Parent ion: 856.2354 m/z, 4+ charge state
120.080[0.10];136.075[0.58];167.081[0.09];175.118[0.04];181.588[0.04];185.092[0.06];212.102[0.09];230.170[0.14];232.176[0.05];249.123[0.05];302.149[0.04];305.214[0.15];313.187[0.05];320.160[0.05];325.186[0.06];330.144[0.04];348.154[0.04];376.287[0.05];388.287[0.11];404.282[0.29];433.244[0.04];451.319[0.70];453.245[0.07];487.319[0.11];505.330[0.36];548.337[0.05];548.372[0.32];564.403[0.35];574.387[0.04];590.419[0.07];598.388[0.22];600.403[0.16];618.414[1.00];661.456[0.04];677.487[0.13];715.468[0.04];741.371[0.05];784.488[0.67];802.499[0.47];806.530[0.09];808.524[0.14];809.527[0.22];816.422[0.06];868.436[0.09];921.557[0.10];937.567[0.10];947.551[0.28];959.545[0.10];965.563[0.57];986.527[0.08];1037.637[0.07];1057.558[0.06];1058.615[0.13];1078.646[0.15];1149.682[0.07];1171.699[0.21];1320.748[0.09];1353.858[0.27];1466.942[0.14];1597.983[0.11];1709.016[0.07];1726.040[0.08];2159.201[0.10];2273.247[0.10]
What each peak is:
- 120.080: immonium F
- 136.075: immonium Y
- 167.081: internal PS-H2O
- 185.092: internal PS
- 305.214: intact tag
- 330.144: internal PSY-H2O
- 348.154: internal PSY
- 376.287: a1
- 404.282: b1
- 451.319: y1
- 487.319: b2-H2O
- 505.330: b2
- 548.337: internal K[TMTpro]D
- 564.403: y2
- 590.419: a3
- 600.403: b3-H2O
- 618.414: b3
- 677.487: y3
- 715.468: b4
- 784.488: b5-H2O
- 802.499: b5
- 806.530: y4
- 921.557: y5
- 937.567: a6
- 947.551: b6-H2O
- 965.563: b6
- 1078.646: b7
- 1149.682: b8
- 1320.748: b10
- 1353.858: y6
- 1466.942: y7
- 1597.983: y8
- 1709.016: y9-NH3
- 1726.040: y9
- 2159.201: y14
- 2273.247: y15
Best hit: [TMTpro]-VTLPSYLANGGDGFQMIK[TMTpro]DELLK[TMTpro], 99%
Mods: a TMTpro tag on the N-terminus, a TMTpro tag on K18 and a TMTpro tag on K23
Formula: C137[13C]21H256N30[15N]6O44S
Calculated mass: 3420.9148 Da
Bonds covered: 19 of 22
Protein's organism: Mus musculus
Stretches of unproven order: G11-F14

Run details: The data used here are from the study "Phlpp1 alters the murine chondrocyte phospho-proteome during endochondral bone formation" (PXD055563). Organism of origin: Mus musculus. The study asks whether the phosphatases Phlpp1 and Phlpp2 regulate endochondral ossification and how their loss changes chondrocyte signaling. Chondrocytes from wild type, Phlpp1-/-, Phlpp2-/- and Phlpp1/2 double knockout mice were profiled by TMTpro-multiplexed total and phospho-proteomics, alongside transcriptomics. Experimental condition: material: chondrocytes; extract: total protein (unenriched); fraction: 03. Peptides were generated by digestion with trypsin. Data acquired on Orbitrap Fusion Lumos.